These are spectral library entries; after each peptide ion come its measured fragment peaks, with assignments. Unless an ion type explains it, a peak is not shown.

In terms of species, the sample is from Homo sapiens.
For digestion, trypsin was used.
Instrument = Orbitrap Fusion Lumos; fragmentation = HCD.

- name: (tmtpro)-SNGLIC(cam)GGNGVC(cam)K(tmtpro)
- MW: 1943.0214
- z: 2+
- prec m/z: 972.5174
n M/Z abundance annotation
1 305.215 254 whole tag
2 392.247 307 b1+
3 451.321 478 y1+
4 506.290 261 b2+
5 563.311 340 b3+
6 611.351 817 y2+
7 648.401 335 a4+
8 676.396 988 b4+
9 767.441 386 y4+
10 789.479 824 b5+
11 881.483 159 y5+
12 938.505 265 y6+
13 949.510 373 b6+
14 963.514 148 prec-H2O++
15 964.005 631 prec-NH3++
16 995.526 583 y7+
17 1063.554 144 b8+
18 1155.556 999 y8+
19 1177.594 257 b9+
20 1234.618 236 b10+
21 1268.641 444 y9+
22 1333.684 430 b11+
23 1438.746 223 y11+
24 1493.715 147 b12+
25 1552.790 150 y12+
$$$$
ID confidence: near certain

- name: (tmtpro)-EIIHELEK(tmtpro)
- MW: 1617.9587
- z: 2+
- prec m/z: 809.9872
n M/Z abundance annotation
1 434.257 746 b1+
2 451.320 515 y1+
3 547.341 861 b2+
4 580.363 377 y2+
5 660.426 958 b3+
6 693.447 656 y3+
7 769.489 166 a4+
8 797.484 507 b4+
9 800.982 204 prec-H2O++
10 822.489 523 y4+
11 926.527 673 b5+
12 959.548 999 y5+
13 1039.611 386 b6+
14 1072.632 512 y6+
15 1168.653 511 b7+
16 1185.714 315 y7+
$$$$
ID confidence: near certain

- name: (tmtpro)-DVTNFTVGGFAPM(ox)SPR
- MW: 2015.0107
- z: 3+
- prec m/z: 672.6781
n M/Z abundance annotation
1 120.081 784 immonium F
2 302.150 141 y5++
3 420.242 272 b1+
4 519.310 481 b2+
5 539.294 299 y5-CH4SO+
6 602.348 155 b3-H2O+
7 603.292 347 y5+
8 610.331 152 y6-CH4SO+
9 620.358 416 b3+
10 674.329 159 y6+
11 734.401 999 b4+
12 814.420 198 y8-CH4SO+
13 871.441 883 y9-CH4SO+
14 878.418 140 y8+
15 881.469 225 b5+
16 935.440 453 y9+
17 964.506 338 b6-H2O+
18 970.510 231 y10-CH4SO+
19 982.516 140 b6+
$$$$
ID confidence: near certain